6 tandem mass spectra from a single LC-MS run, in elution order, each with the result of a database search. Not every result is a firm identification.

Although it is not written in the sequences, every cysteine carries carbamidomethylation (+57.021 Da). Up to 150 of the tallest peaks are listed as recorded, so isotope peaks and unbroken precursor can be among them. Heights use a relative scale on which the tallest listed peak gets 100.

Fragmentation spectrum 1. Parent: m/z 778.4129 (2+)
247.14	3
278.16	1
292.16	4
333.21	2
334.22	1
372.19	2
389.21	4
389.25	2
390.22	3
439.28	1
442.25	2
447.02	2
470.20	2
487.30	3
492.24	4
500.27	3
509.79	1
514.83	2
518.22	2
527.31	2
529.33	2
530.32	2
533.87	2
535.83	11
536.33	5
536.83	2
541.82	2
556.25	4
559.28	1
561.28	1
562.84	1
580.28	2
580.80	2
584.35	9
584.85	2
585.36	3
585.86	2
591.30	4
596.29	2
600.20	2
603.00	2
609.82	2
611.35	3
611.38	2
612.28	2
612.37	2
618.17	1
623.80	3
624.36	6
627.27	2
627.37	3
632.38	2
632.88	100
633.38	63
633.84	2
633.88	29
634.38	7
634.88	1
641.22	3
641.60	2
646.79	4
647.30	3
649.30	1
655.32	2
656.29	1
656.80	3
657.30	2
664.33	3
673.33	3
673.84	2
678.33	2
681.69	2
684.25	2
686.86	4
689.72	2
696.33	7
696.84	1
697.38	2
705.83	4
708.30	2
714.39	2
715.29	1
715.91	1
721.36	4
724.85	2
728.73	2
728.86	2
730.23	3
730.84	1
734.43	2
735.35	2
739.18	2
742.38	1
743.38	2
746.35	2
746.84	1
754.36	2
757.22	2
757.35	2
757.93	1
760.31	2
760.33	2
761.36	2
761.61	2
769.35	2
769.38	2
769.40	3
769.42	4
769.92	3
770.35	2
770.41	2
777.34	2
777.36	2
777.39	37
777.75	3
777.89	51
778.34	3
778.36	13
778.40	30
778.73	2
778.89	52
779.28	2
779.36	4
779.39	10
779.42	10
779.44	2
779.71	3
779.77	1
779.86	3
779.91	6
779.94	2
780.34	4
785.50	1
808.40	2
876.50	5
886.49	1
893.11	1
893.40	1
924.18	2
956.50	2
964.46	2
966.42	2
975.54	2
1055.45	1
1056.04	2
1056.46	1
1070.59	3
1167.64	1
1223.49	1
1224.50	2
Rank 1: PPPPPPREPFAPSLG (80%)
Peaks accounted for:
mz,ion
591.30,y(6)
1070.59,y(10)
535.83,y(10)++
584.35,y(11)++ +P
632.88,y(12)++ +P
292.16,b(3) +PPP
389.21,b(4) +P

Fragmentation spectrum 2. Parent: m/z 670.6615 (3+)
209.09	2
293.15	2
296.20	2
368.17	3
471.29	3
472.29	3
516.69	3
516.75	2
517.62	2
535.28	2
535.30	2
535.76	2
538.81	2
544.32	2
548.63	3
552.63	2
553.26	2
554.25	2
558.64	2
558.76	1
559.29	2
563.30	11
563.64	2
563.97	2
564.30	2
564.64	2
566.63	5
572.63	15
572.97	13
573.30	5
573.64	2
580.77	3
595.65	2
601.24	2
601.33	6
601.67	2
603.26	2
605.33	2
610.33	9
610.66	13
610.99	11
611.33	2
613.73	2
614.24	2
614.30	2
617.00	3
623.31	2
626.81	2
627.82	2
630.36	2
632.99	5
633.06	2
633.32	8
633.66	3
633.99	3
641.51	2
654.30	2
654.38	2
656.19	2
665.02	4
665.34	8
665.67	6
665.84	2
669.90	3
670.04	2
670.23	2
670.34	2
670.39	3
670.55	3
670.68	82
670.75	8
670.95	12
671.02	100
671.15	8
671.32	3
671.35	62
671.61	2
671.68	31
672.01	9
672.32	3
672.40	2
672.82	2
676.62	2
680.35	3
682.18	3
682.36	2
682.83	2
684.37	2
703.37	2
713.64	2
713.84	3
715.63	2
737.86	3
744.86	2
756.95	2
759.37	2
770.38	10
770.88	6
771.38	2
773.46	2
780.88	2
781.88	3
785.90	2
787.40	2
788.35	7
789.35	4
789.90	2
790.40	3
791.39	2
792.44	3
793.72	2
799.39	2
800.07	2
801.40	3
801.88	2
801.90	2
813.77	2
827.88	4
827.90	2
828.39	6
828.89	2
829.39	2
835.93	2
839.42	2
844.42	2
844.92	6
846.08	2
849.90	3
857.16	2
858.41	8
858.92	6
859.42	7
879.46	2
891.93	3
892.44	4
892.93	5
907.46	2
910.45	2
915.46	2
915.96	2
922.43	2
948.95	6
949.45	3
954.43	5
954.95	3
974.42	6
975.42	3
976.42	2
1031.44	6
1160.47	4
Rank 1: LENLQNNHPTAPIICEF (45%)
Peaks accounted for:
mz,ion
770.88,y(13)++
948.95,y(16)++ +ENL
617.00,b(11)++
665.34,b(12)++ +P
858.41,b(15)++ +IIC
572.63,b(10)-H2O++ or b(10)-NH3++

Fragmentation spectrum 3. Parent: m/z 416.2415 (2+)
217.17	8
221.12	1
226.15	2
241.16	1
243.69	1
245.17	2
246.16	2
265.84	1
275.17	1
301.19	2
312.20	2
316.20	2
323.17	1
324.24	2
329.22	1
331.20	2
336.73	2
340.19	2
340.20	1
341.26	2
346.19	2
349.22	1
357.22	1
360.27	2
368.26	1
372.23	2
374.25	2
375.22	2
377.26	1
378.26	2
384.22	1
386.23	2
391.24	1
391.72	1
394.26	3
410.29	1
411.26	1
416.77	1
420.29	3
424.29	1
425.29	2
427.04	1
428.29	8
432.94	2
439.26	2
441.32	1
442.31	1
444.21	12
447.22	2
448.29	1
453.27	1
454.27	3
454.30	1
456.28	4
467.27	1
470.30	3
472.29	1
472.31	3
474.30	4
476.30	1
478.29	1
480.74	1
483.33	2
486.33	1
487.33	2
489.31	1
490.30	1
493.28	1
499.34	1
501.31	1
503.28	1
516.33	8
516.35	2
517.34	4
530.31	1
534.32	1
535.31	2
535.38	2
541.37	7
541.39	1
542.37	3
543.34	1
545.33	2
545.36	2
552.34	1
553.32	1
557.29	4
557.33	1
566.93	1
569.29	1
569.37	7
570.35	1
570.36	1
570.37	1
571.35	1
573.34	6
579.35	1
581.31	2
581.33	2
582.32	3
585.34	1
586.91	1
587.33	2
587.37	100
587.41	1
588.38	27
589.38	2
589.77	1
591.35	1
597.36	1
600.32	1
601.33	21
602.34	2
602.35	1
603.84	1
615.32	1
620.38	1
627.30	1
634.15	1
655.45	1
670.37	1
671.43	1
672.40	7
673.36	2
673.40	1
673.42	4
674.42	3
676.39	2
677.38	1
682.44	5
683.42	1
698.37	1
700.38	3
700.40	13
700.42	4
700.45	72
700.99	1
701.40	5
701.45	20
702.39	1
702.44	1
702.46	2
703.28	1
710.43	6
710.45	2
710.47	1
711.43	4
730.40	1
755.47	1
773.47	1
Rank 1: MLAREVL (95%)
Modified residues: none
Elemental formula: C36H66N10O10S
Peaks accounted for:
mz,ion
360.27,y(3) +EVL
516.33,y(4) +R
587.37,y(5) +A
700.45,y(6) +L
245.17,b(2) +ML
472.31,b(4) +AR
601.33,b(5) +E
569.37,y(5)-H2O
454.27,b(4)-H2O
217.17,a(2)
444.21,a(4)
573.34,a(5)
672.40,a(6)
570.35,y(5)-H2O iso1
602.34,b(5) iso1

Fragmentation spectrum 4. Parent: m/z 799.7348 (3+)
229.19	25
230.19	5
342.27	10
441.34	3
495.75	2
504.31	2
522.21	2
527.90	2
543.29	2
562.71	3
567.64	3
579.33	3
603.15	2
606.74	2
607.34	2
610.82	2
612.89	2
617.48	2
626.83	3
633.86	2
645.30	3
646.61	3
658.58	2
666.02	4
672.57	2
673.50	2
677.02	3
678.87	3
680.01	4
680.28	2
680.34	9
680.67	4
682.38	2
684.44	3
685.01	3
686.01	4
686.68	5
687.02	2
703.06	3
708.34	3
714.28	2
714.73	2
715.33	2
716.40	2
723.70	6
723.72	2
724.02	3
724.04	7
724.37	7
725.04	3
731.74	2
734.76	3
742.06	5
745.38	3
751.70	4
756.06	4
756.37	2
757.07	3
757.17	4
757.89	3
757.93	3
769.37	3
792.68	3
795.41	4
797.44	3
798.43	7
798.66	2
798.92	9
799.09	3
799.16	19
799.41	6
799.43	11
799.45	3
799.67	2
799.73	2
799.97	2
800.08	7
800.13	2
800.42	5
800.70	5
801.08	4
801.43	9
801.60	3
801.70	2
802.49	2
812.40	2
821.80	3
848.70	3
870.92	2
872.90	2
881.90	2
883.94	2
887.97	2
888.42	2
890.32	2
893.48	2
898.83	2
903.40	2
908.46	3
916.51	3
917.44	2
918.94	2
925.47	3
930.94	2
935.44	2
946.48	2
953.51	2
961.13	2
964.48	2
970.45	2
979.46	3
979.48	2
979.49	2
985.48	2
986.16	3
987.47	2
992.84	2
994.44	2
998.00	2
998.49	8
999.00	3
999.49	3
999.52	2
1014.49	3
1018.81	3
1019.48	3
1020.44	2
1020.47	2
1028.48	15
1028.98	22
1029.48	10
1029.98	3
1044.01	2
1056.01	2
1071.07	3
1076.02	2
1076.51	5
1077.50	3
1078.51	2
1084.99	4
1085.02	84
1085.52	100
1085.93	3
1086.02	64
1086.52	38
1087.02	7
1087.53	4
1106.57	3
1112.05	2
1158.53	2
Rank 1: SSPSDTKAESPAEKVPEESVLPL (95%)
Modified residues: none
Elemental formula: C103H169N25O40
Peaks accounted for:
mz,ion
229.19,y(2) +PL
342.27,y(3) +L
441.34,y(4) +V
903.40,b(9)
1158.53,b(12) +SPA
1028.98,b(20)++
1085.52,b(21)++ +L
680.34,y(19)+++ or b(20)-H2O+++

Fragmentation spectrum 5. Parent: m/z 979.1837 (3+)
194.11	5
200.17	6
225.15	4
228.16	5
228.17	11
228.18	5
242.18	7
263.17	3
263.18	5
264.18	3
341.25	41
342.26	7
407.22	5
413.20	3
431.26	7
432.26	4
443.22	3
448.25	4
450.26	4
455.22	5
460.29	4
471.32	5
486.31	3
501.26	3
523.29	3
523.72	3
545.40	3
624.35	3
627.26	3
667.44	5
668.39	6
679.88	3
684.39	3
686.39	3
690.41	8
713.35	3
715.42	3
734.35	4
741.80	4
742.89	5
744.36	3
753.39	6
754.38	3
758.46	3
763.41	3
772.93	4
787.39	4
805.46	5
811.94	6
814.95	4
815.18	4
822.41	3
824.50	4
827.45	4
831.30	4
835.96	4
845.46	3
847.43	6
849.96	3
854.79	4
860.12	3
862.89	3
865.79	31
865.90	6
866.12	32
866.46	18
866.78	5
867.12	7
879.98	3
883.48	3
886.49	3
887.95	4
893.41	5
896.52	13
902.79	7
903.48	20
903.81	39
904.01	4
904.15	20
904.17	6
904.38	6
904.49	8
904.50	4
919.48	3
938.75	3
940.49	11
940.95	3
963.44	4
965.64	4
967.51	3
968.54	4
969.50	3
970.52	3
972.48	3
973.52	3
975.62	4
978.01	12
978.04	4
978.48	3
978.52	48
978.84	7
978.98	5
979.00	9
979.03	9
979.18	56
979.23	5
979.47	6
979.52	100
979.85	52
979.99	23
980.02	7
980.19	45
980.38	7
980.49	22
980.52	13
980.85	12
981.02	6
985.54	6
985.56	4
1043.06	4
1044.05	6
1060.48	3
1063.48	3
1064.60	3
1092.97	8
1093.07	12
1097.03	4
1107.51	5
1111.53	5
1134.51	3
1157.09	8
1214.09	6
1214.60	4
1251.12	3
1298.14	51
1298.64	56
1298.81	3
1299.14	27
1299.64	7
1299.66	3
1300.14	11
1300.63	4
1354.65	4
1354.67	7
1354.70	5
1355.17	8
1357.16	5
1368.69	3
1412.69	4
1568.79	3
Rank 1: not identified

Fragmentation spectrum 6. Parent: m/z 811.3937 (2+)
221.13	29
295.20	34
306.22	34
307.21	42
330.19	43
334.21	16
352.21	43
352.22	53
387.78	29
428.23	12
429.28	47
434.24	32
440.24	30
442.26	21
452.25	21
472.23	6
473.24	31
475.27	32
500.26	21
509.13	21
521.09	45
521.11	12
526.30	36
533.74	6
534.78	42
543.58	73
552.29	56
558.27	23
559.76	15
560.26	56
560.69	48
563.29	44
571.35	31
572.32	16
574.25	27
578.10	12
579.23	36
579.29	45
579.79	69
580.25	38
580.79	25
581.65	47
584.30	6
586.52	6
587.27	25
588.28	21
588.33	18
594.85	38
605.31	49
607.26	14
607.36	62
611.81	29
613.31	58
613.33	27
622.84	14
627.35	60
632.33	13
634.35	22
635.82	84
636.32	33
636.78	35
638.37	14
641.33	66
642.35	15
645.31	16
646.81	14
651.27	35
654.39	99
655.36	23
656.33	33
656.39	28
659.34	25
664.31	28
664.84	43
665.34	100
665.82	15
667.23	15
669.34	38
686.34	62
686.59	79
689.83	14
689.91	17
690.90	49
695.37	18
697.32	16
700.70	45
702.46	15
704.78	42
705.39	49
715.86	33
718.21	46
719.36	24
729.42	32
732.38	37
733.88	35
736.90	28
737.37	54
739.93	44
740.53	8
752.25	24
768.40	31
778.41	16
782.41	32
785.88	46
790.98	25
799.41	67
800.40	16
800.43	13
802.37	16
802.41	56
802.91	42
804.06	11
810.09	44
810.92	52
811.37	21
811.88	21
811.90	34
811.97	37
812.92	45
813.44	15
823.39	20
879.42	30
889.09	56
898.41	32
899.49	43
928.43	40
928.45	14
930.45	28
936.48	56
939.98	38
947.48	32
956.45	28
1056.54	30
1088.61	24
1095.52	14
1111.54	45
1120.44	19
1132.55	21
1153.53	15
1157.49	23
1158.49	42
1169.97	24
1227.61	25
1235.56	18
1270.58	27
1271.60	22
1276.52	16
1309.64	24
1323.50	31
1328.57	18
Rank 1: SFHTNVLEDNIGYL (99%)
Modified residues: none
Elemental formula: C73H108N18O24
Peaks accounted for:
mz,ion
295.20,y(2) +YL
352.22,y(3) +G
579.29,y(5) +NI
823.39,y(7) +ED
936.48,y(8) +L
473.24,b(4)
587.27,b(5) +N
686.34,b(6) +V
799.41,b(7) +L
928.43,b(8) +E
1157.49,b(10) +DN
1270.58,b(11) +I
334.21,y(3)-H2O
1132.55,y(10)-NH3
669.34,b(6)-NH3
1309.64,b(12)-H2O
802.41,parent-H2O++
800.40,b(7) iso1
1271.60,b(11) iso1

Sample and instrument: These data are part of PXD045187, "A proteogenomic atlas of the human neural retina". Organism: Homo sapiens. Proteogenomic atlas of the healthy human neural retina, combining long-read RNA sequencing, whole-genome sequencing and shotgun proteomics to find novel transcript and protein isoforms. Neural retina from three donors without visual impairment was digested with several proteases to maximise coverage and searched against a custom database of predicted novel open reading frames. Retina homogenised, reduced/alkylated, in-solution digestion with trypsin, chymotrypsin or LysC+AspN; Evosep One C18 (30 samples/day), timsTOF Pro 2, positive mode dda-PASEF. Sample conditions: material: neural retina; clinical group: healthy (no visual impairment). The digestion used chymotrypsin. The peptides were measured on timsTOF Pro 2. Fragment m/z values are accurate only to about 0.5.